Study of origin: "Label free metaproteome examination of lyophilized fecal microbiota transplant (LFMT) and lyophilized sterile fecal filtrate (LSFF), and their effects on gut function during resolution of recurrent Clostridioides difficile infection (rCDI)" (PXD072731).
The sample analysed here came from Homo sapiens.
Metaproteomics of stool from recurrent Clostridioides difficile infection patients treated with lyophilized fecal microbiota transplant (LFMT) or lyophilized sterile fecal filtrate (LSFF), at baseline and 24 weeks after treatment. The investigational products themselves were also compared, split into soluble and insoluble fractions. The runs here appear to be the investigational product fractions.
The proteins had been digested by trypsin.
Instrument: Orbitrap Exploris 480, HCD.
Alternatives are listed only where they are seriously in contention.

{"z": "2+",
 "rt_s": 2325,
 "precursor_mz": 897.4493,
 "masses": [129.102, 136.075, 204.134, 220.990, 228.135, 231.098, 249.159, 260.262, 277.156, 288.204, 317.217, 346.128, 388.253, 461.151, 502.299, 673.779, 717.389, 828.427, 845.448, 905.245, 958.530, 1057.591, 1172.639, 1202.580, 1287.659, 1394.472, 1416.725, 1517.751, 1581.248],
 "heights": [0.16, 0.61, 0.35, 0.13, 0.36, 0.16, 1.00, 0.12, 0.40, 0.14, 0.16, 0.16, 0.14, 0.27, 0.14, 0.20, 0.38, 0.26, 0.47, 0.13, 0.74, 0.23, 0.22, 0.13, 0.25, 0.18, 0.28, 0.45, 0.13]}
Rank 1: YITEDDVIQSQNALGK
Chance of being right: 0.99
Other possibilities: none
Mods: none; Monoisotopic mass: 1792.8843 Da; Precursor error: -0.1 ppm; Intensity explained: 78%; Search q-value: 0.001; Organism: Homo sapiens; Precursor neutral mass: 1792.884 Da; Specificity: one end was not made by the enzyme; Order taken from the database: Y1-I2, T3-E4, S10-Q11, G15-K16
Annotated peaks: 204.134 [y(2)] | 317.217 [y(3)] | 388.253 [y(4)] | 502.299 [y(5)] | 717.389 [y(7)] | 845.448 [y(8)] | 958.530 [y(9)] | 1057.591 [y(10)] | 1172.639 [y(11)] | 1287.659 [y(12)] | 1517.751 [y(14)] | 277.156 [b(2)] | 129.102 [y(1)-H2O] | 828.427 [y(8)-NH3] | 249.159 [a(2)] | 231.098 [int(TE)] | 346.128 [int(TED)] | 461.151 [int(TEDD)] | 136.075 [immonium Y]